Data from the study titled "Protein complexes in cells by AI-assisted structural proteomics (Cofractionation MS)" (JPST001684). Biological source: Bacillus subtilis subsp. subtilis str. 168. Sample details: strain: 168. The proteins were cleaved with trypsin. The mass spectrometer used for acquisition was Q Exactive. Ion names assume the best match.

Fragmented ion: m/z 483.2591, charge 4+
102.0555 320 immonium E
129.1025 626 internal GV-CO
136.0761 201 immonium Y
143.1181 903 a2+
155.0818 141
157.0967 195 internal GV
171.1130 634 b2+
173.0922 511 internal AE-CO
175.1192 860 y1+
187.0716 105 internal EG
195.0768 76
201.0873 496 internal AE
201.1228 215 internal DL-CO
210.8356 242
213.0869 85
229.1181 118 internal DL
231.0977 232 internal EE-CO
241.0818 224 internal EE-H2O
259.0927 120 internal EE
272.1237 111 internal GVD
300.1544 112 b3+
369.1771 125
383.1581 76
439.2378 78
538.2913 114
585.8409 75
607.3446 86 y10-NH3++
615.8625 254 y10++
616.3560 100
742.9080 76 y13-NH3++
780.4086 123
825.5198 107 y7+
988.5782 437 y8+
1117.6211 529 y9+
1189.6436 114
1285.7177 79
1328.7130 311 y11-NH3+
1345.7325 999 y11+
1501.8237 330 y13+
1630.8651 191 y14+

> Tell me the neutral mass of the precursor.
Subtract 1.00728 from the m/z and multiply the result by 4: 1929.007 Da.

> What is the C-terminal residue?
The residue is arginine (R).

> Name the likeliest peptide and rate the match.
VAEEGVDLEYGARPLRR - confident, 99%

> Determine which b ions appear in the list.
b2 and b3.

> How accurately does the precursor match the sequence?
Using the theoretical m/z of 483.2590, one obtains an error of +0.2 ppm.